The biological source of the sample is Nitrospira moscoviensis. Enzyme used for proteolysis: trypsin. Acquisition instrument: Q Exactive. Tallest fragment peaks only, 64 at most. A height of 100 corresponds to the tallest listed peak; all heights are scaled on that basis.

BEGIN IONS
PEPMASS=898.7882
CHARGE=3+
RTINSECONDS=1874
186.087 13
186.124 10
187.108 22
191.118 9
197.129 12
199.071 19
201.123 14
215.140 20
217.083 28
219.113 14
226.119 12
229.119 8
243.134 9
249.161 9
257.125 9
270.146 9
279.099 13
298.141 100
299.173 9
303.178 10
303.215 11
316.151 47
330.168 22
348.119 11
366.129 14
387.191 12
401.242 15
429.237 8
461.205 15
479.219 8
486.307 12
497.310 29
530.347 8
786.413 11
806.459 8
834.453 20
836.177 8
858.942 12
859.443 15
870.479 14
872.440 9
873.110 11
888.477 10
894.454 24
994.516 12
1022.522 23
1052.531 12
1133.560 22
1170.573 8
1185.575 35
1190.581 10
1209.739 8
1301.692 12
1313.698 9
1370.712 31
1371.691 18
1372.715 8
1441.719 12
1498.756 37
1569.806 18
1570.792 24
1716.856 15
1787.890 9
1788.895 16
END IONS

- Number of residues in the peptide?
  Its length is 24 residues.

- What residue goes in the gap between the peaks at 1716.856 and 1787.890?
  Here the gap is 71.034, a match for alanine (A) with its residue mass of 71.037.

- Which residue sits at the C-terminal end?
  K (lysine).

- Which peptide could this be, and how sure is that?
  VSEIYDSIAFAGAGKYSEFENLRK, 0.99

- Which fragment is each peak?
  298.141: b3-H2O, 316.151: b3, 1498.756: y13, 1185.575: y9, 1370.712: y11, 217.083: internal SE, 894.454: y16++, 1022.522: y8, 330.168: internal SEI, 187.108: b2, 1133.560: y20++, 215.140: internal EI-CO, 199.071: internal SE-H2O, 1569.806: y14, 1788.895: y16 iso1, 1716.856: y15, 401.242: a4, 859.443: y15++ iso1, 201.123: internal SI, 219.113: internal AF, 366.129: internal YDS, 186.087: internal GAG, 279.099: internal YD, 387.191: internal DSIA, 858.942: y15++, 1441.719: y12, 994.516: y18++, 348.119: internal YDS-H2O, 303.215: y2, 186.124: internal GK, 191.118: internal AF-CO, 1787.890: y16, 1313.698: y10, 257.125: internal AGAG, 243.134: internal EI, 429.237: b4, 530.347: y4, 806.459: y6

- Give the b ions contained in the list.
  b2, b3 and b4.

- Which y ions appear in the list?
  y2, y4, y6, y8, y9, y10, y11, y12, y13, y14, y15, y16, y18 and y20.

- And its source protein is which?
  Proteasome subunit alpha (prcA, A0A0K2GH61), residues 55 to 78.

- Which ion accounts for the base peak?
  m/z 298.141 is labelled b3-H2O, which refers to the first 3 residues (VSE), charge 1+ after loss of water.